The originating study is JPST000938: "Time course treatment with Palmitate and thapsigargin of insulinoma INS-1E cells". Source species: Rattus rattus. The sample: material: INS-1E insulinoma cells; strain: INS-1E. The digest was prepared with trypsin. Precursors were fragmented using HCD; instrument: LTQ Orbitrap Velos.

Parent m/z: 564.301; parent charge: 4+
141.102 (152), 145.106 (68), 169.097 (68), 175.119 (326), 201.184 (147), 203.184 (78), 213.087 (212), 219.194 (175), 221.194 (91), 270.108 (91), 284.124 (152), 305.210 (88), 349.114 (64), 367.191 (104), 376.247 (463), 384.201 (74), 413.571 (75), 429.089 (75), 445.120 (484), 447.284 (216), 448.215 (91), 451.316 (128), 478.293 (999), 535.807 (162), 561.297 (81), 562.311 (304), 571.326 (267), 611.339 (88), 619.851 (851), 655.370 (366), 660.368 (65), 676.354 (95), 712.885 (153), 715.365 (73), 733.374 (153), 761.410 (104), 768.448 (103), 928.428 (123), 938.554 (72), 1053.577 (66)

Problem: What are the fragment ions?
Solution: 175.12: y1 +R; 478.29: y9²⁺; 535.81: y10²⁺ +D; 571.33: y11²⁺ +A; 619.85: y12²⁺ +P; 413.57: y12³⁺; 655.37: y13²⁺ +A; 712.89: y14²⁺ +D; 761.41: y15²⁺ +P; 376.25: b1 +(itraq8)-A; 447.28: b2 +A; 562.31: b3 +D; 676.35: b4 +N; 733.37: b5 +G; 768.45: y7-NH3; 938.55: y9-NH3; 1053.58: y10-NH3; 611.34: y12-NH3²⁺; 715.37: b5-H2O; 928.43: b7-NH3; 141.10: AP-CO internal; 169.10: AP internal; 213.09: PD internal; 270.11: GPD internal; 284.12: PDA internal; 305.21: intact tag

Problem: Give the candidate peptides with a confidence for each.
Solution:
1. (itraq8)-AADNGPDAPADGLANRVVAR (high)